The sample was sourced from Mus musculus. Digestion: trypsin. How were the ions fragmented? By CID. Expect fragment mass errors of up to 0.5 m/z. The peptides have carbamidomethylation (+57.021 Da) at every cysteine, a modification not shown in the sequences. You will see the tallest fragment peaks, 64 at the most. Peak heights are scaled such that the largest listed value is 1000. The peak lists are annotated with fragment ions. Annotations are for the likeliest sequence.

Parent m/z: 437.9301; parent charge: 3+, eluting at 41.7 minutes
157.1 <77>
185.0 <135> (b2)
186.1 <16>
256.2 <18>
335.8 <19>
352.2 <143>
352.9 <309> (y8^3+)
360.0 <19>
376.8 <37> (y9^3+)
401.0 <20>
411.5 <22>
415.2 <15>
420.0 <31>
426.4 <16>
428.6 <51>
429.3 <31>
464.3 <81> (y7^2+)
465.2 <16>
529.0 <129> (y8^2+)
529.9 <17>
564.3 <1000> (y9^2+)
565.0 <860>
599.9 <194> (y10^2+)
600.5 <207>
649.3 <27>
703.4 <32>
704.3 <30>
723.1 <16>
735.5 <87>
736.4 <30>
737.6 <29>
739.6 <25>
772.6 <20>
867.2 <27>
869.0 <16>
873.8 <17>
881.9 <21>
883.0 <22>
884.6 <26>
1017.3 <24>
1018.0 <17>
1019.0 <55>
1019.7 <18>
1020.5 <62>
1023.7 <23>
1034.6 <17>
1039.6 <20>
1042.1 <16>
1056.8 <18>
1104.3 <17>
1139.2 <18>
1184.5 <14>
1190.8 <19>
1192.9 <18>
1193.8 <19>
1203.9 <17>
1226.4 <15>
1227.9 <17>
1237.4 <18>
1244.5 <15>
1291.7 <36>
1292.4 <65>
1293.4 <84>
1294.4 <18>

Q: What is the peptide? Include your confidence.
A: LAAEQELIRLR - 0.99

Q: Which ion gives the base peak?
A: m/z 564.3 represents y9^2+, namely the last 9 residues (AEQELIRLR), charge 2+.

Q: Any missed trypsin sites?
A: Yes, 1; the enzyme did not cut after R9.